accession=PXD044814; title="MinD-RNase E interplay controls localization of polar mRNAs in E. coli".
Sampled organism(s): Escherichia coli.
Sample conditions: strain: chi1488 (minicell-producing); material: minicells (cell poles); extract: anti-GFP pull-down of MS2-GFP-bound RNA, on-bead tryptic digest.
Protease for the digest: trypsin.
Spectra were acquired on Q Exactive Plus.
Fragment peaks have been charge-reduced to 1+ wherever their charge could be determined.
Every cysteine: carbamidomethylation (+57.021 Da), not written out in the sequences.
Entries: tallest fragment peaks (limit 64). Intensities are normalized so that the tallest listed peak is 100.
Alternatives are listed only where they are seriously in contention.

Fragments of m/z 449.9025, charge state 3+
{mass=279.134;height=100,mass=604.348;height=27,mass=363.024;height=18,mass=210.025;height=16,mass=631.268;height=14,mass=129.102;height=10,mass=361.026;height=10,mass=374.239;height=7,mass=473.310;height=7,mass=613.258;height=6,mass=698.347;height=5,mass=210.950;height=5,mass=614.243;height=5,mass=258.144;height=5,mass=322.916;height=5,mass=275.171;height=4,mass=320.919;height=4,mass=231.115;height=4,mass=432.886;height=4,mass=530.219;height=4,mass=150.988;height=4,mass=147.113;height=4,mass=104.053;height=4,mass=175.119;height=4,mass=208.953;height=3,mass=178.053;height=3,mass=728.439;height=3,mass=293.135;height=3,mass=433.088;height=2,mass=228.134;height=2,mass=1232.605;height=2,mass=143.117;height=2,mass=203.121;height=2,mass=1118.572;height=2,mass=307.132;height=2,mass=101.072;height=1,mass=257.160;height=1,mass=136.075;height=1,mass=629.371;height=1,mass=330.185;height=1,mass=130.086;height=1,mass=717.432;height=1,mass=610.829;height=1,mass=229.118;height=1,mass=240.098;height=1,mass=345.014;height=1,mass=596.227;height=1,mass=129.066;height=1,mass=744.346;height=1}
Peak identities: 147.11 y1, 275.17 y2, 374.24 y3, 473.31 y4, 604.35 y5, 717.43 y6, 530.22 b5, 631.27 b6, 744.35 b7, 129.10 y1-H2O, 130.09 y1-NH3, 257.16 y2-H2O, 258.14 y2-NH3, 613.26 b6-H2O, 614.24 b6-NH3, 307.13 b6-H2O++, 330.19 internal-MVV, 101.07 imm(Q), 104.05 imm(M)
Possible peptides:
* KDDGNTIMVVQK	firm
PTMs: none; Elemental formula: C56H98N16O20S; Mass error: -0.5 ppm; Share of listed intensity explained: 33%; From protein: Outer membrane lipoprotein SlyB (slyB, P0A906); Taxon: Escherichia coli; Precursor neutral mass: 1346.686 Da; Residues whose order the peaks leave open: K1-N5